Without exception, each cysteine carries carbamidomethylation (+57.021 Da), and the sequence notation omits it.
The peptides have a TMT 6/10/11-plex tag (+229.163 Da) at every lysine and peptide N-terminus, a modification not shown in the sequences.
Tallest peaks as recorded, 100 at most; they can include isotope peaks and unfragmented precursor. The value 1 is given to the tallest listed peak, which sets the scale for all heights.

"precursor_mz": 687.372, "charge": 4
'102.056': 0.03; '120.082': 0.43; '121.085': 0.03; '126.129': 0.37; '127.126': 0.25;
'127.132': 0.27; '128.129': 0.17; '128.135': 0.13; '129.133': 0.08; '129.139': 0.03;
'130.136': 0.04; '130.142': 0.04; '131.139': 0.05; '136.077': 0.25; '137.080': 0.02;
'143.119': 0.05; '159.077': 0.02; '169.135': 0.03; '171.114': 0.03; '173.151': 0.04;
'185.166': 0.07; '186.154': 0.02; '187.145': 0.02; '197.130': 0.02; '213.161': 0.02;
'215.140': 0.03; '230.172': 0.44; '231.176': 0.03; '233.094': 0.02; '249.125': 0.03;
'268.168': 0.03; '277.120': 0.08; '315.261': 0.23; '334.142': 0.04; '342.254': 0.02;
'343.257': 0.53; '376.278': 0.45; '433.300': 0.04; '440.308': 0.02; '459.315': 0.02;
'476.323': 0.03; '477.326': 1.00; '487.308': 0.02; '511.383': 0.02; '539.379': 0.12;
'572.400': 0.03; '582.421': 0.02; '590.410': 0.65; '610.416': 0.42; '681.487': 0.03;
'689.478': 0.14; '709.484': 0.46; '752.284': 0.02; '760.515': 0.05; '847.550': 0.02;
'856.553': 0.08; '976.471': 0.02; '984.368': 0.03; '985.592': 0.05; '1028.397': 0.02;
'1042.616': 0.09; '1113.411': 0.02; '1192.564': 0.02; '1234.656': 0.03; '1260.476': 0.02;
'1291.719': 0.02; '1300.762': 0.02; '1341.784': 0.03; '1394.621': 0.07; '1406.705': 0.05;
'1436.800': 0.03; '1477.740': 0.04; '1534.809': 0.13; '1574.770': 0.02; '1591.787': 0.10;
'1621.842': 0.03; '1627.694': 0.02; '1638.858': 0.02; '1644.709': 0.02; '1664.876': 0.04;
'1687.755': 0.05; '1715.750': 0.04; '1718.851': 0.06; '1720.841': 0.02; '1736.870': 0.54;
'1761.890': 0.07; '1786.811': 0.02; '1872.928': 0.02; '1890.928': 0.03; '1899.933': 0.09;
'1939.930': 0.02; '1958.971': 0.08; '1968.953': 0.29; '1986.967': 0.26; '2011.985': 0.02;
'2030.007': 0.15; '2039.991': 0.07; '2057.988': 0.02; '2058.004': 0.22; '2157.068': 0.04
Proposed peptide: IPVAVFEGINAGDSDYSAVITK plus a sodium ion in place of a proton (+21.982 Da), site not determined 0.90
Observed mass: 2745.459 Da
Labelled peaks: 477.33 -> y2, 590.41 -> y3, 1736.87 -> b15, 343.26 -> b1, 709.48 -> b5, 376.28 -> y1, 230.17 -> tag ion, 120.08 -> Imm-F, 610.42 -> b4, 126.13 -> reporter, 1968.95 -> b17-H2O, 127.13 -> reporter, 1986.97 -> b17, 136.08 -> Imm-Y, 127.13 -> reporter, 315.26 -> a1, 2058.00 -> b18, 128.13 -> reporter, 2030.01 -> a18, 689.48 -> y4, 1534.81 -> b13, 128.14 -> reporter, 539.38 -> b3, 1591.79 -> y13, 1042.62 -> b8, 1899.93 -> b16, 1958.97 -> a17, 277.12 -> FE internal, 129.13 -> reporter, 856.55 -> b6, 2039.99 -> b18-H2O, 1761.89 -> y15, 185.17 -> VI-CO internal, 1718.85 -> b15-H2O, 985.59 -> b7, 131.14 -> reporter, 1406.71 -> y11, 760.52 -> y5, 143.12 -> VA-CO internal, 334.14 -> FEG internal, 2157.07 -> b19, 130.14 -> reporter, 130.14 -> reporter, 1477.74 -> y12, 231.18 -> tag ion 13C, 129.14 -> reporter, 102.06 -> Imm-E, 249.13 -> FE-CO internal, 1621.84 -> b14, 215.14 -> IT internal, 681.49 -> a5, 169.14 -> PV-CO internal, 121.09 -> Imm-F 13C, 572.40 -> y3-H2O, 171.11 -> VA internal, 1890.93 -> y16, 268.17 -> PVA internal, 847.55 -> y6, 459.32 -> y2-H2O, 137.08 -> Imm-Y 13C, 187.15 -> IT-CO internal, 197.13 -> PV internal, 213.16 -> VI internal, 440.31 -> b2, 1574.77 -> y13-NH3, 582.42 -> a4, 511.38 -> a3, 159.08 -> SA internal, 1872.93 -> y16-H2O

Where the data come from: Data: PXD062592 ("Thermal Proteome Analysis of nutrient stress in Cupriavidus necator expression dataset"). Material from Cupriavidus necator H16 was analysed. Experimental condition: strain: H16; material: cells. Peptides were produced with trypsin as the protease. The instrument in this experiment was Q Exactive. Processing: isotope clusters collapsed and converted to charge 1; other peaks left as measured.